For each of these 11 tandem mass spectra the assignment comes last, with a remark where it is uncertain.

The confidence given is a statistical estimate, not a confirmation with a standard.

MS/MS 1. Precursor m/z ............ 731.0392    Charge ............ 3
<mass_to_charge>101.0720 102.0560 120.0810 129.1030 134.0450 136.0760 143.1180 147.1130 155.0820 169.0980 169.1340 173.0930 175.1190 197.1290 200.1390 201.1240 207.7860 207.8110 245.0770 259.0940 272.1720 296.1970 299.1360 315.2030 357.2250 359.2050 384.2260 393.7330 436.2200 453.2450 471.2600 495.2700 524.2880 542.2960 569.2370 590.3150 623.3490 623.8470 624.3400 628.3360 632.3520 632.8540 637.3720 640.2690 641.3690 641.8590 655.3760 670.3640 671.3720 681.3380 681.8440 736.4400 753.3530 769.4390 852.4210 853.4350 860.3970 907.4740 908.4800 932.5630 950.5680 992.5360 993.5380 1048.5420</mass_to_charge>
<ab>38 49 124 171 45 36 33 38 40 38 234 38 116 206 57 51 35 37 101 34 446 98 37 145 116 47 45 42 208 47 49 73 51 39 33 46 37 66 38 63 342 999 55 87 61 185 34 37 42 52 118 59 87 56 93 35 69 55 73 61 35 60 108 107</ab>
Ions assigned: 147.1130 (y(1) +K); 315.2030 (y(3) +PA); 569.2370 (y(5) +SS[Phospho]); 640.2690 (y(6) +A); 753.3530 (y(7) +L); 852.4210 (y(8) +V); 1048.5420 (y(10) +PV); 200.1390 (b(2) +AK); 129.1030 (y(1)-H2O); 201.1240 (y(2)-NH3); 384.2260 (y(4)-H3PO4); 471.2600 (y(5)-H3PO4); 542.2960 (y(6)-H3PO4); 655.3760 (y(7)-H3PO4); 950.5680 (y(10)-H3PO4); 681.3380 (y(14)-NH3^2); 101.0720 (imm. Q); 102.0560 (imm. E)
Best hit: AKAEEVQGSATAPVVLASS[Phospho]PAK - 85%; alternatively other - 15%

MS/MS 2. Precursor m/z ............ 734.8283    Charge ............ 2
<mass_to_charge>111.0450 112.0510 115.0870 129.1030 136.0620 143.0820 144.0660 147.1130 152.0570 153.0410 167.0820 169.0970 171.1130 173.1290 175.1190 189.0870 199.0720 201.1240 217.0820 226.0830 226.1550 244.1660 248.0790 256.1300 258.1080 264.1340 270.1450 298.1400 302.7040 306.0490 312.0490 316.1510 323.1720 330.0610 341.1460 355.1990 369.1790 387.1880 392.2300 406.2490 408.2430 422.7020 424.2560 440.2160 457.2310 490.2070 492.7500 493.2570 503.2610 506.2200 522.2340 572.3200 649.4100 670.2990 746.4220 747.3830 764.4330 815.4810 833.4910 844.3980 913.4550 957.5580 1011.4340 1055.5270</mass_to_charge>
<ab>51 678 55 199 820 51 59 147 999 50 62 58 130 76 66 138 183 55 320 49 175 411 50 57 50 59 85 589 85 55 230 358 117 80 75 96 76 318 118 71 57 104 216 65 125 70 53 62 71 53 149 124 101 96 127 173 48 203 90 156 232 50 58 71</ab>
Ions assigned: 147.1130 (y(1) +K); 244.1660 (y(2) +P); 522.2340 (y(4) +PT[Phospho]); 747.3830 (y(6) +PK); 1011.4340 (y(8) +PS[Phospho]); 506.2200 (y(8)^2); 217.0820 (b(2) +DT); 316.1510 (b(3) +V); 387.1880 (b(4) +A); 129.1030 (y(1)-H2O); 226.1550 (y(2)-H2O); 424.2560 (y(4)-H3PO4); 649.4100 (y(6)-H3PO4); 913.4550 (y(8)-H3PO4); 457.2310 (y(8)-H3PO4^2); 492.7500 (y(9)-H3PO4^2); 1055.5270 (y(10)-H3PO4); 199.0720 (b(2)-H2O); 298.1400 (b(3)-H2O); 369.1790 (b(4)-H2O); 440.2160 (b(5)-H2O); 189.0870 (a(2)); 490.2070 (internal-PS[Phospho]PK)
Best hit: DTVAAPS[Phospho]PKPT[Phospho]PK - 99%

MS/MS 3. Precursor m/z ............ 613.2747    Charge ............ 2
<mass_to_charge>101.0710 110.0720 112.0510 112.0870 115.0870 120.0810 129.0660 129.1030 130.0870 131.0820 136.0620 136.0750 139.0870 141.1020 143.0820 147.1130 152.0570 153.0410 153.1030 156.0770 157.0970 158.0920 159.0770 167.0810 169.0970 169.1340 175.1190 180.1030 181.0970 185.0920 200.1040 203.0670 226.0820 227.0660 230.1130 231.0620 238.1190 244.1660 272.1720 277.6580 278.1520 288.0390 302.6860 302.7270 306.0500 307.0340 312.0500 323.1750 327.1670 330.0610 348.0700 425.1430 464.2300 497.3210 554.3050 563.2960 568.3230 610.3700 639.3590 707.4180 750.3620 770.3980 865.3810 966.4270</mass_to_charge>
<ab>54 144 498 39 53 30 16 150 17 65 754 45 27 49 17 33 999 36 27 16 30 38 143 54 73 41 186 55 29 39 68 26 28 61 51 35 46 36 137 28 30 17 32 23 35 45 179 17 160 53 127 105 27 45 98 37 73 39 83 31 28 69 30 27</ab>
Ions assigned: 175.1190 (y(1) +R); 272.1720 (y(2) +P); 159.0770 (b(2) +SA); 230.1130 (b(3) +A); 158.0920 (y(1)-NH3); 568.3230 (y(5)-H3PO4); 639.3590 (y(6)-H3PO4); 770.3980 (y(7)-H3PO4); 131.0820 (a(2)); 101.0710 (imm. Q); 112.0870 (imm. R-NH3)
Best hit: SAAQMAVQS[Phospho]PR - 90%

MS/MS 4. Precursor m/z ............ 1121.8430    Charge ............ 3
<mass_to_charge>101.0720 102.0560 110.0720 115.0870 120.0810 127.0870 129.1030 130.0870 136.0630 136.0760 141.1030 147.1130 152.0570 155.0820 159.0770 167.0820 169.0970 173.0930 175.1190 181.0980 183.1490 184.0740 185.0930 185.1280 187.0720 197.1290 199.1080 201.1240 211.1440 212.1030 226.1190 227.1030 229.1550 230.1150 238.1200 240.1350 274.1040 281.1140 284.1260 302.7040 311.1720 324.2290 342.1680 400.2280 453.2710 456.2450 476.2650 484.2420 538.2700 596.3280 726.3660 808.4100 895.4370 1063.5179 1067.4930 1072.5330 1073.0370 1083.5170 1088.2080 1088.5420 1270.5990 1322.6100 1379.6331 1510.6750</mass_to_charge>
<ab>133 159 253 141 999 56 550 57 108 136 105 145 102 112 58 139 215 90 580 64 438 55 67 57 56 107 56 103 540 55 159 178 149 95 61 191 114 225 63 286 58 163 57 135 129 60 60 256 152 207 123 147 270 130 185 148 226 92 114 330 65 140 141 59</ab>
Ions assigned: 175.1190 (y(1) +R); 596.3280 (y(5)); 808.4100 (y(7) +PD); 895.4370 (y(8) +S); 1067.4930 (y(10) +GD); 1322.6100 (y(13) +PSA); 1379.6331 (y(14) +G); 1510.6750 (y(15) +M); 274.1040 (b(3) +SGE); 484.2420 (b(5) +PL); 726.3660 (b(7) +IE); 1270.5990 (y(26)-H3PO4^2); 456.2450 (a(5)); 284.1260 (internal-GEP); 324.2290 (internal-PLI); 453.2710 (internal-EPLI); 102.0560 (imm. E); 110.0720 (imm. H)
Best hit: SGEPLIEPPS[Phospho]PEGEILGAMGPSAGDSPDANVHR - 90%

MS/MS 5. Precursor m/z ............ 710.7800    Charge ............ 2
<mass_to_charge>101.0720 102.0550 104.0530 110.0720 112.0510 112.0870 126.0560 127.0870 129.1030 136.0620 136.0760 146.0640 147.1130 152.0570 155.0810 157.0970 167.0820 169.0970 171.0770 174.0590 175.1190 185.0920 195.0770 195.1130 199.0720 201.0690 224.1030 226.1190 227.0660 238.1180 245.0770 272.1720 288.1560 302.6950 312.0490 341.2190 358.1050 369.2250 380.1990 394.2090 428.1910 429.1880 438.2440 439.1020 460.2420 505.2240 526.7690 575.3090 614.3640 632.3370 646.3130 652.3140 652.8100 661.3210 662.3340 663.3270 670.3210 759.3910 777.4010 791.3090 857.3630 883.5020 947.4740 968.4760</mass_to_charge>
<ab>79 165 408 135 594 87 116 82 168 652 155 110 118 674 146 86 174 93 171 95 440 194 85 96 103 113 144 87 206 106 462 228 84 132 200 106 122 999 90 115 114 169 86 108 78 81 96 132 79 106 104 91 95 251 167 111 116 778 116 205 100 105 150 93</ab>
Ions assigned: 175.1190 (y(1) +R); 272.1720 (y(2) +P); 369.2250 (y(3) +P); 857.3630 (y(7)); 429.1880 (y(7)^2); 245.0770 (b(2) +ED); 438.2440 (y(4)-H3PO4); 575.3090 (y(5)-H3PO4); 662.3340 (y(6)-H3PO4); 759.3910 (y(7)-H3PO4); 380.1990 (y(7)-H3PO4^2); 947.4740 (y(9)-H3PO4); 227.0660 (b(2)-H2O); 358.1050 (b(3)-H2O); 102.0550 (a(1)); 157.0970 (internal-PS-CO); 167.0820 (internal-PS-H2O); 185.0920 (internal-PS); 195.1130 (internal-PP); 104.0530 (imm. M); 110.0720 (imm. H); 112.0870 (imm. R-NH3)
Best hit: EDMSTPSHS[Phospho]PPR - 99%

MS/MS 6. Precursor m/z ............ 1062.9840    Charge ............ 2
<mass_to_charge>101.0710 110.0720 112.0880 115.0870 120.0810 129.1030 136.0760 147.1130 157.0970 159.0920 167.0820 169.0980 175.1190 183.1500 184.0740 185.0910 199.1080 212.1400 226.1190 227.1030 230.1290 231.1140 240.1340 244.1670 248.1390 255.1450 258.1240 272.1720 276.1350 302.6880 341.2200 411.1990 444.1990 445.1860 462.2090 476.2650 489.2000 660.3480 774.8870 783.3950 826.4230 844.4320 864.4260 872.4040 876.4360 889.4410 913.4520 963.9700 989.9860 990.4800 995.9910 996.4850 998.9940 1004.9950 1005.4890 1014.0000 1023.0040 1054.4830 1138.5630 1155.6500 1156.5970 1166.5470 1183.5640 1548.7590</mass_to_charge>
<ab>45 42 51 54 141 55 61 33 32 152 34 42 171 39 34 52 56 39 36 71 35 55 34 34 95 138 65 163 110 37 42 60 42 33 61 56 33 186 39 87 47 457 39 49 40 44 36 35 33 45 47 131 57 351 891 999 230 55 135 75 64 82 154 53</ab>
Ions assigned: 175.1190 (y(1) +R); 272.1720 (y(2) +P); 476.2650 (y(4) +GF); 660.3480 (y(6) +PS); 844.4320 (y(8) +PS); 276.1350 (b(2) +QF); 889.4410 (b(7)); 255.1450 (y(2)-NH3); 826.4230 (y(8)-H2O); 913.4520 (y(9)-H3PO4); 1138.5630 (y(11)-H3PO4); 783.3950 (y(15)-H3PO4^2); 876.4360 (y(16)-H3PO4^2); 258.1240 (b(2)-H2O); 444.1990 (b(3)-H2O); 445.1860 (b(3)-NH3); 872.4040 (b(7)-NH3); 1183.5640 (b(10)-H3PO4); 101.0710 (a(1)); 248.1390 (a(2)); 1014.0000 (prec-H3PO4^2); 1054.4830 (prec-NH3^2); 157.0970 (internal-PS-CO); 167.0820 (internal-PS-H2O); 185.0910 (internal-PS); 226.1190 (internal-PQ); 112.0880 (imm. R-NH3); 120.0810 (imm. F); 159.0920 (imm. W)
Best hit: QFWPSSRPQS[Phospho]PSPSGFPR - 99%

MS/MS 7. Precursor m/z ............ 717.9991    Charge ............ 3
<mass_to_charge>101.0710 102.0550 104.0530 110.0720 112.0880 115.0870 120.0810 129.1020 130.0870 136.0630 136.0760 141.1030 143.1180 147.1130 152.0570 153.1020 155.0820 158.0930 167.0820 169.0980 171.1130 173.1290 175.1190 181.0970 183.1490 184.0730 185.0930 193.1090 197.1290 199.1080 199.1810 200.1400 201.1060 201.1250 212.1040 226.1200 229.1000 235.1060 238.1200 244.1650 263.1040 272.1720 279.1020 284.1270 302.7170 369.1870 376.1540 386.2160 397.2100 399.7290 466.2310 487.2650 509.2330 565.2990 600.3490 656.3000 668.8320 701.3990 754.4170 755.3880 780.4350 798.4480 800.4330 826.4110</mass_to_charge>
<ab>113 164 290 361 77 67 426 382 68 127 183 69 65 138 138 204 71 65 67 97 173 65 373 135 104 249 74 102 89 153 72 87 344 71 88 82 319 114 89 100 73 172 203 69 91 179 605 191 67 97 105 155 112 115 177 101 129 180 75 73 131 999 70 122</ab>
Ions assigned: 175.1190 (y(1) +R); 386.2160 (y(3) +PN); 487.2650 (y(4) +T); 600.3490 (y(5) +L); 701.3990 (y(6) +T); 798.4480 (y(7) +P); 399.7290 (y(7)^2); 158.0930 (y(1)-NH3); 369.1870 (y(3)-NH3); 780.4350 (y(7)-H2O); 284.1270 (b(3)-H3PO4); 565.2990 (b(6)-H3PO4); 397.2100 (internal-PALD); 104.0530 (imm. M); 112.0880 (imm. R-NH3)
Best hit: VDS[Phospho]PALDMSMNIPTLTPNR - 60%; alternatively VDSPALDMS[Phospho]MNIPTLTPNR - 30%

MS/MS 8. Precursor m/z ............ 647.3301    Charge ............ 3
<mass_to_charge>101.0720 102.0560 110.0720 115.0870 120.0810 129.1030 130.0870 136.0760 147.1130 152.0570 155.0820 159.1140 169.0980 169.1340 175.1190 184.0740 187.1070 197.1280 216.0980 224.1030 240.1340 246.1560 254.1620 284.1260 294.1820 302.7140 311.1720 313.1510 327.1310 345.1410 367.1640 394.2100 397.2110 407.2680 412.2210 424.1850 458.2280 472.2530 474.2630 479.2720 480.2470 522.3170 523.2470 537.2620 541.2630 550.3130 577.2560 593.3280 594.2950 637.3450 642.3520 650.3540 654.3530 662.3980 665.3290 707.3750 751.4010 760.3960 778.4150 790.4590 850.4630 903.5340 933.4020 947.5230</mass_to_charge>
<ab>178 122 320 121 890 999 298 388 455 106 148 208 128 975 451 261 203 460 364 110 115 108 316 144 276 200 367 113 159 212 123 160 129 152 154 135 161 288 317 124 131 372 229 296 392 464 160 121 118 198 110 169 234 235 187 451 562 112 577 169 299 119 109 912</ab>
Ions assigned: 147.1130 (y(1) +K); 294.1820 (y(2) +F); 407.2680 (y(3) +L); 751.4010 (y(6) +NTE); 850.4630 (y(7) +V); 947.5230 (y(8) +P); 474.2630 (y(8)^2); 129.1030 (y(1)-H2O); 130.0870 (y(1)-NH3); 550.3130 (y(10)-H2O^2); 313.1510 (b(4)-H3PO4); 311.1720 (internal-PVN); 327.1310 (internal-NTE-H2O); 345.1410 (internal-NTE); 412.2210 (internal-PVNT); 458.2280 (internal-NTEL); 541.2630 (internal-PVNTE); 102.0560 (imm. E); 120.0810 (imm. F)
Best hit: GT[Phospho]TAELLGAVPVNTELFK - 50%; alternatively GTT[Phospho]AELLGAVPVNTELFK - 40%

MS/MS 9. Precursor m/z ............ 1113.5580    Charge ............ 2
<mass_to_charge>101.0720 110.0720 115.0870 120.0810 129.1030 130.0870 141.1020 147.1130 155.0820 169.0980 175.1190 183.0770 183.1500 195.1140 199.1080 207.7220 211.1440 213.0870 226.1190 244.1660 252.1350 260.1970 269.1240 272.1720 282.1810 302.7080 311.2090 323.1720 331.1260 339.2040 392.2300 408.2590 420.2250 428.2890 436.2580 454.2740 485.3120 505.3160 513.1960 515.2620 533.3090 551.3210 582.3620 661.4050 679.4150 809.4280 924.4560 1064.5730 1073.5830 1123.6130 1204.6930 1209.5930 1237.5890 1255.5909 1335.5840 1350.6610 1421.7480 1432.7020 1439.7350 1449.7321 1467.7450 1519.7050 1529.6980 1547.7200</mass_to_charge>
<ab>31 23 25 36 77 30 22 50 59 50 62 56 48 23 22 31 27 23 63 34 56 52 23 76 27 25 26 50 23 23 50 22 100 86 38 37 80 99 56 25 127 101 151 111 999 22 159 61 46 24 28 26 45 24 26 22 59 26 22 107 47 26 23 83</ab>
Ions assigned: 147.1130 (y(1) +K); 260.1970 (y(2) +L); 428.2890 (y(4) +PA); 485.3120 (y(5) +G); 582.3620 (y(6) +P); 679.4150 (y(7) +P); 1204.6930 (y(12)); 331.1260 (b(4)); 1547.7200 (b(15)); 129.1030 (y(1)-H2O); 130.0870 (y(1)-NH3); 924.4560 (b(10)-H3PO4); 1237.5890 (b(13)-H3PO4); 1350.6610 (b(14)-H3PO4); 1449.7321 (b(15)-H3PO4); 1529.6980 (b(15)-H2O); 1064.5730 (prec-H3PO4^2); 141.1020 (internal-PA-CO); 155.0820 (internal-PG); 169.0980 (internal-PA); 183.1500 (internal-LP-CO); 195.1140 (internal-PP); 199.1080 (internal-PT); 211.1440 (internal-LP); 226.1190 (internal-GPA); 252.1350 (internal-PPG); 282.1810 (internal-PAL); 323.1720 (internal-PGPA); 339.2040 (internal-GPAL); 420.2250 (internal-PPGPA); 436.2580 (internal-PGPAL); 533.3090 (internal-PPGPAL)
Best hit: DAGSGSLPRT[Phospho]PTDLVPPGPALK - 70%; alternatively DAGSGS[Phospho]LPRTPTDLVPPGPALK - 15%; alternatively other - 15%

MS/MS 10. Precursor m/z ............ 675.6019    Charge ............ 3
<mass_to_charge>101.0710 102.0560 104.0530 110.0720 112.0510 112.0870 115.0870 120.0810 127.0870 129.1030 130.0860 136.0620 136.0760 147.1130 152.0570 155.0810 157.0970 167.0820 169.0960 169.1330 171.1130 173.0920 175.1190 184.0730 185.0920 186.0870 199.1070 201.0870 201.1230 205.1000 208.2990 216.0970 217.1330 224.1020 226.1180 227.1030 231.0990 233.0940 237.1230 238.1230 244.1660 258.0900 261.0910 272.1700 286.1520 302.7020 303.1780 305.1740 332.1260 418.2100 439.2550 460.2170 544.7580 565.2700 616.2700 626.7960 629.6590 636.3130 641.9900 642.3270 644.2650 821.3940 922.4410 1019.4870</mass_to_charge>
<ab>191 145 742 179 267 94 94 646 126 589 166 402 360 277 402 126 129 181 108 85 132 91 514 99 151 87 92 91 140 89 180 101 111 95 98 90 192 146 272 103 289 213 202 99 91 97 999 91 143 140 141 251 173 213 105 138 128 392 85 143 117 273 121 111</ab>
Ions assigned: 175.1190 (y(1) +R); 303.1780 (y(2) +Q); 418.2100 (y(3) +D); 565.2700 (y(4) +F); 636.3130 (y(5) +A); 821.3940 (y(7) +GQ); 922.4410 (y(8) +T); 1019.4870 (y(9) +P); 286.1520 (y(2)-NH3); 544.7580 (y(10)-H3PO4^2); 258.0900 (b(3)-H2O); 332.1260 (internal-MEA); 101.0710 (imm. Q); 102.0560 (imm. E); 104.0530 (imm. M); 112.0870 (imm. R-NH3); 120.0810 (imm. F)
Best hit: GSMEAMTMS[Phospho]PTGQAFDQR - 95%

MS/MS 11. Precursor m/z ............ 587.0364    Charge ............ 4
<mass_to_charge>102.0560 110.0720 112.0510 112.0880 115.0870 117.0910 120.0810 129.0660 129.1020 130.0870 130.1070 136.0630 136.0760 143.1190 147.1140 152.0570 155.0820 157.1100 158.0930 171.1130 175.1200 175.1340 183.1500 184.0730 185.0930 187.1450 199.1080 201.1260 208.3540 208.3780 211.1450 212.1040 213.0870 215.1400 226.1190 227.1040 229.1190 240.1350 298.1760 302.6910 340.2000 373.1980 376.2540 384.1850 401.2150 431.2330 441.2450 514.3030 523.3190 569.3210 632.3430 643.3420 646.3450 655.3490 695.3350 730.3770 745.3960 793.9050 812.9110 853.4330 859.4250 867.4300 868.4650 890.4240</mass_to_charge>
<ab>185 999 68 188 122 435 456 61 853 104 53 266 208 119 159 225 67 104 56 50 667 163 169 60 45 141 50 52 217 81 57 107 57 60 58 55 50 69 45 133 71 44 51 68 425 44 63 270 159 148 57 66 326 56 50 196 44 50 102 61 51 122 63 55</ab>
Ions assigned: 175.1200 (y(1) +R); 401.2150 (y(3) +PE); 514.3030 (y(4) +L); 643.3420 (y(5) +E); 730.3770 (y(6) +S); 859.4250 (y(7) +E); 812.9110 (y(15)^2); 695.3350 (b(12)^2); 157.1100 (y(1)-H2O); 158.0930 (y(1)-NH3); 384.1850 (y(3)-NH3); 373.1980 (b(3)-H3PO4); 646.3450 (b(12)-H3PO4^2); 867.4300 (b(16)-H3PO4^2); 212.1040 (internal-GPG); 102.0560 (imm. E); 110.0720 (imm. H); 112.0880 (imm. R-NH3); 120.0810 (imm. F)
Best hit: RS[Phospho]FLHGFRPGPGPESELPER - 90%

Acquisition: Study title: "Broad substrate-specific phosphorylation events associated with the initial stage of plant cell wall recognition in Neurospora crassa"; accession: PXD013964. The sample was obtained from Neurospora crassa. The study asks how Neurospora crassa changes protein phosphorylation in the first minutes after sensing plant cell wall-related sugars. Sucrose-grown wild-type mycelium was starved briefly, then shifted for 2 min to D-galacturonic acid plus L-rhamnose, D-glucose, D-xylose, cellobiose or glucomannodextrins, or kept for 1 h without carbon, with 4 biological replicates. Global proteome and IMAC-enriched phosphoproteome were measured label-free. The digest was prepared with trypsin. The peptides were measured on Q Exactive.